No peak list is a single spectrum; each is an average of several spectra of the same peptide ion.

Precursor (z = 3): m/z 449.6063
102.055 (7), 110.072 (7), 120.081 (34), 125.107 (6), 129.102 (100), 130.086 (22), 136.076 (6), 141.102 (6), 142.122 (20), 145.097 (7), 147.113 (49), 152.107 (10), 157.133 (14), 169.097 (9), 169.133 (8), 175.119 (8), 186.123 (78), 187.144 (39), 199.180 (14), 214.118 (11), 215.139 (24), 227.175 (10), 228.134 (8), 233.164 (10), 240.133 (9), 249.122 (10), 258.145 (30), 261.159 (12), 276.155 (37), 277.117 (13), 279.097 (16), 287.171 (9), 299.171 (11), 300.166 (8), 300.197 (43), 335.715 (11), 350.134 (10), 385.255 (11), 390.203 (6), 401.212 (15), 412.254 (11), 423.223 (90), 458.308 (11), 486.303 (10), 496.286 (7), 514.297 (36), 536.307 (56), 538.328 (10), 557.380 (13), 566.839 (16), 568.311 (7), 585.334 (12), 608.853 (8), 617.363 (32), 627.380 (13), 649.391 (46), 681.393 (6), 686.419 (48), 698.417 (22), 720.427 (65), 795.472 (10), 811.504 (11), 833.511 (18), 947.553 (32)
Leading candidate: LTGKNIALIFEK
Reliability: 0.99
Lower-ranked matches: -
Modified residues: none
Elemental formula: C63H107N15O17
Share of listed intensity explained: 77%
Backbone bonds with an ion: 11 of 11
Ion assignments: Imm-E (102.055), Imm-F (120.081), y1-H2O+ (129.102), y1-NH3+ (130.086), y1+ (147.113), GK internal (186.123), a2+ (187.144), LI-CO internal (199.180), b2+ (215.139), LI internal (227.175), NI internal (228.134), IF-CO internal (233.164), FE-CO internal (249.122), y2-H2O+ (258.145), IF internal (261.159), y2+ (276.155), FE internal (277.117), TGK internal (287.171), NIA internal (299.171), GKN internal (300.166), IFE internal (390.203), TGKN internal (401.212), NIAL internal (412.254), y3+ (423.223), a5+ (486.303), b5-H2O+ (496.286), b5+ (514.297), y4+ (536.307), y9++ (538.328), y10++ (566.839), y11-NH3++ (608.853), y11++ (617.363), b6+ (627.380), y5+ (649.391), b7-NH3+ (681.393), b7+ (698.417), y6+ (720.427), b8+ (811.504), y7+ (833.511), y8+ (947.553)

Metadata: Species sampled: Escherichia coli. Acquired with HCD fragmentation.